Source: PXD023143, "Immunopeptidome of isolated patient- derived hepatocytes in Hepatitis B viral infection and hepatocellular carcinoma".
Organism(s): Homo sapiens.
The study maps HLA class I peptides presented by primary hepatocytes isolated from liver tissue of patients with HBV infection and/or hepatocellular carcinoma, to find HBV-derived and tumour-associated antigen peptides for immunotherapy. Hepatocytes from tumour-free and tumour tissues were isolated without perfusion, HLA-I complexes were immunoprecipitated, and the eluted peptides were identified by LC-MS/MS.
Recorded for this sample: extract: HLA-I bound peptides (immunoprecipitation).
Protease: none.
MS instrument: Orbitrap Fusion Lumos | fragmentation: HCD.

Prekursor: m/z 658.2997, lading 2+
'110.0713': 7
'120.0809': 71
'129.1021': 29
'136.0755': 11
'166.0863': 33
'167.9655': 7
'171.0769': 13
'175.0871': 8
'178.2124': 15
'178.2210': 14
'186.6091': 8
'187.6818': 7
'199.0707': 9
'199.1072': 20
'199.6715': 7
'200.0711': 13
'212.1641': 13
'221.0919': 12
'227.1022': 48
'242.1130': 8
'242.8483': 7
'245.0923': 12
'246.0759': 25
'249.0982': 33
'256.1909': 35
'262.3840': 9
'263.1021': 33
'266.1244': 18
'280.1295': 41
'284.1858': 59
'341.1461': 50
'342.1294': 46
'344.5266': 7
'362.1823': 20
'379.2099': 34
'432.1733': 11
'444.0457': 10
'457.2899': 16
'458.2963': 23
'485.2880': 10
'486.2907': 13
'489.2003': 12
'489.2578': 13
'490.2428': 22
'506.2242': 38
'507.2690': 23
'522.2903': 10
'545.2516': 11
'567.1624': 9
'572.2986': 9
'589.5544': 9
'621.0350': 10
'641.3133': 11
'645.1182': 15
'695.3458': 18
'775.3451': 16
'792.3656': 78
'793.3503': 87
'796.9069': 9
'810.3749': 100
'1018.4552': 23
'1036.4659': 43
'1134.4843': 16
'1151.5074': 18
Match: QHIQTSDPENF (confident, 99%)
Mods: none; Chemical formula: C56H82N16O21; Mass error: +0.6 ppm; Bonds covered: 7 of 10; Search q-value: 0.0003; Order taken from the database: Q1-H2, T5-S6, P8-E9
Peak annotations: 110.07 (imm. H); 120.08 (imm. F); 166.09 (y1); 199.11 (PE-CO internal); 227.10 (PE internal); 249.10 (b2-NH3); 263.10 (y2-NH3); 266.12 (b2); 280.13 (y2); 341.15 (PEN internal); 342.13 (DPE internal); 362.18 (b3-NH3); 379.21 (b3); 432.17 (QTSD internal); 489.20 (y4-NH3); 489.26 (b4-H2O); 490.24 (b4-NH3); 506.22 (y4); 507.27 (b4); 695.35 (b6); 792.37 (b7-H2O); 793.35 (b7-NH3); 810.37 (b7); 1018.46 (b9-H2O); 1036.47 (b9)